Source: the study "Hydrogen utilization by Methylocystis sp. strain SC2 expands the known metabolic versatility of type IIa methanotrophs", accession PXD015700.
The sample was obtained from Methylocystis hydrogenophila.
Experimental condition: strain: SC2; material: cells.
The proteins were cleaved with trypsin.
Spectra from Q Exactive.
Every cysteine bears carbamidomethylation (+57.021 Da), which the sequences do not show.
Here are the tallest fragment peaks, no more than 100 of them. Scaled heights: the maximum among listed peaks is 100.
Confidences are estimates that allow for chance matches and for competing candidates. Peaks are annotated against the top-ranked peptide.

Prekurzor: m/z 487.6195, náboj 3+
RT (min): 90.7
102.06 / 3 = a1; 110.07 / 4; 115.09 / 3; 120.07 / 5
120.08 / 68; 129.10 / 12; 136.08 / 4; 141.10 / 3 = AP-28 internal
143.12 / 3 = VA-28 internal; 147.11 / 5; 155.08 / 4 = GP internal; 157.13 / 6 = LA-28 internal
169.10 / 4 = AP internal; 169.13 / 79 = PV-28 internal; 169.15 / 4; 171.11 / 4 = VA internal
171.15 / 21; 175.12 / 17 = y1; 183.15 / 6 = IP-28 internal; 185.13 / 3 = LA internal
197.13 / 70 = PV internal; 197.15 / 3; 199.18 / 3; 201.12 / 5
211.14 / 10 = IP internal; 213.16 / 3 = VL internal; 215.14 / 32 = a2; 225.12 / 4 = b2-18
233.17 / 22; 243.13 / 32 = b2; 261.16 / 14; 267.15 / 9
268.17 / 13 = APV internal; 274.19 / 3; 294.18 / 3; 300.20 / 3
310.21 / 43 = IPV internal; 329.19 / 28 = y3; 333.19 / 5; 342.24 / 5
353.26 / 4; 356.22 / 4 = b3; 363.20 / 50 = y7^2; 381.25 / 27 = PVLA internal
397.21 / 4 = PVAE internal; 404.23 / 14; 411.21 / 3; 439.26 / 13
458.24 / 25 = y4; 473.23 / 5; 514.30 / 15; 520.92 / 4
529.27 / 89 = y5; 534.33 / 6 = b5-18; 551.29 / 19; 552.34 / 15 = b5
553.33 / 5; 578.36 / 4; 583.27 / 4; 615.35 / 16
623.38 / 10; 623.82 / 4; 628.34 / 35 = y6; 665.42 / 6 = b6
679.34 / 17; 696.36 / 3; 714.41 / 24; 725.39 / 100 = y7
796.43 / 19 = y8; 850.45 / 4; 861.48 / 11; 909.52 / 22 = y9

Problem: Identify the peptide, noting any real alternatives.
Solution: ELIPVLAPVAEGPR
Est. probability: 99%

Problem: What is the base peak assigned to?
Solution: Ion: y7. m/z: 725.39. Corresponds to the last 7 residues (PVAEGPR), charge 1+.